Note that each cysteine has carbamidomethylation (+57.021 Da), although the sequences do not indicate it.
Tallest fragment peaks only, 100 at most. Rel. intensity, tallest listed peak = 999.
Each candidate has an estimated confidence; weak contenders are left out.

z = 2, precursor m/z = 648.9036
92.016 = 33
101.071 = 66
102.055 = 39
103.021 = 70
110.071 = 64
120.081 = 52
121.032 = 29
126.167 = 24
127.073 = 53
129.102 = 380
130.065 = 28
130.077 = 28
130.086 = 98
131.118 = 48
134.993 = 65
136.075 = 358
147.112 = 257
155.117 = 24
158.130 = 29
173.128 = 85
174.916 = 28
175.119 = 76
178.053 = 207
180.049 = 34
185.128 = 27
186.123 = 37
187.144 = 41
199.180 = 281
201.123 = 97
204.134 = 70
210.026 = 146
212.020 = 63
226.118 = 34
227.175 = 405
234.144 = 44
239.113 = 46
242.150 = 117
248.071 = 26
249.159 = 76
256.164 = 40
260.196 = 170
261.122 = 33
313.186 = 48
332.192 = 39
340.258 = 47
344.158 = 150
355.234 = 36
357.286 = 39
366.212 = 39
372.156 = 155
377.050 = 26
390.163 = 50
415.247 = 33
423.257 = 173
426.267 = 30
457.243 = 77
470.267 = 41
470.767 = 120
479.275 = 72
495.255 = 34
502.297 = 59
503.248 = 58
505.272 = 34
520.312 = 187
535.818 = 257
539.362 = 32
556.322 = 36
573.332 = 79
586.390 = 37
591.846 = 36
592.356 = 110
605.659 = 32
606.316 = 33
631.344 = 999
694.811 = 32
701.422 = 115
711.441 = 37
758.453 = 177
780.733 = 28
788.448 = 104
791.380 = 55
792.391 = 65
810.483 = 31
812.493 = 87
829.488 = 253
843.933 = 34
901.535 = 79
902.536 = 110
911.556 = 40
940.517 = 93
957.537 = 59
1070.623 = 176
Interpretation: LLLQAGKAGLQGK
P(correct): 0.99
PTMs: none | Formula: C58H105N17O16 | Monoisotopic mass: 1295.7925 Da | Error: +0.1 ppm | Share of listed intensity explained: 41% | Protein match: rRNA methyltransferase 1, mitochondrial (MRM1, Q6IN84) | Position in protein: 72-84 | Order not shown by the fragments: G9-L10
Labelled peaks: 101.071 imm Q, 129.102 y1-H2O, 130.086 y1-NH3, 147.112 y1, 186.123 y2-H2O, 199.180 a2, 204.134 y2, 227.175 b2, 242.150 int. AGL, 313.186 int. LQA, 332.192 y3, 340.258 b3, 355.234 int. LLQ, 415.247 y9++, 426.267 int. LLQA, 470.767 y10-NH3++, 479.275 y10++, 502.297 y5, 535.818 y11++, 539.362 b5, 573.332 y6, 592.356 y12++, 701.422 y7, 758.453 y8, 829.488 y9, 940.517 y10-NH3, 957.537 y10, 1070.623 y11

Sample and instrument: The study covers Homo sapiens and Mus musculus. Peptides were produced with trypsin as the protease. Instrument of acquisition: Q Exactive.